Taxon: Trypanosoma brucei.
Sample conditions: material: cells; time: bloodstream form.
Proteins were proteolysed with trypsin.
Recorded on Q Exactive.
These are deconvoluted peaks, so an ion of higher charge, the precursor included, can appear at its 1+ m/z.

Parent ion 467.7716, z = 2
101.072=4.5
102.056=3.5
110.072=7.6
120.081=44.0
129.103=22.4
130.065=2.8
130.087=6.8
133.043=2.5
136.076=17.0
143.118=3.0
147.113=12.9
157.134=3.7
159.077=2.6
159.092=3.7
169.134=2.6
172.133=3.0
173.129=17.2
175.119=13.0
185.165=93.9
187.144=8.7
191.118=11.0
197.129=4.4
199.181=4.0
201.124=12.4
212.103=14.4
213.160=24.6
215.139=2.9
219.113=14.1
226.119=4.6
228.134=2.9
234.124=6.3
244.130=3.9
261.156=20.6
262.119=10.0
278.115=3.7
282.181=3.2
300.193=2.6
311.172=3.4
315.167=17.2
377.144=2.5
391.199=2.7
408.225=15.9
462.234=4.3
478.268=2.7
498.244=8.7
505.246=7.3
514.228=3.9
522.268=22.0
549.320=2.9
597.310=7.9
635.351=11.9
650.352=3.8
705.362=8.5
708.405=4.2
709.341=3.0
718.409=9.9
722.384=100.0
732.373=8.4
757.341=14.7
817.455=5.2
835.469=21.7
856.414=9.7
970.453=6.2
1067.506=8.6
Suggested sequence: VLSLNFNK
Probability correct: 0.99
Formula: C43H71N11O12 | Calculated mass: 933.5284 Da | Precursor error: +0.3 ppm | Share of listed intensity explained: 68% | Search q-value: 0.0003 | From protein: Uncharacterized protein (Tb11.01.8770, Q380Y7) | Location: 130-137 | Organism: Trypanosoma brucei | Residues the ladder does not order: none
Interpreted peaks:
| m/z | ion |
|---|---|
| 722.384 | y6 |
| 185.165 | a2 |
| 120.081 | imm. F |
| 213.160 | b2 |
| 129.103 | y1-H2O |
| 522.268 | y4 |
| 835.469 | y7 |
| 261.156 | y2 |
| 173.129 | int LS-CO |
| 315.167 | int SLN |
| 408.225 | y3 |
| 147.113 | y1 |
| 201.124 | int LS |
| 635.351 | y5 |
| 262.119 | int NF |
| 705.362 | y6-NH3 |
| 505.246 | y4-NH3 |
| 130.087 | y1-NH3 |
| 234.124 | int NF-CO |
| 817.455 | y7-H2O |
| 462.234 | int SLNF |
| 244.130 | y2-NH3 |
| 282.181 | b3-H2O |
| 228.134 | int LN |
| 391.199 | y3-NH3 |
| 300.193 | b3 |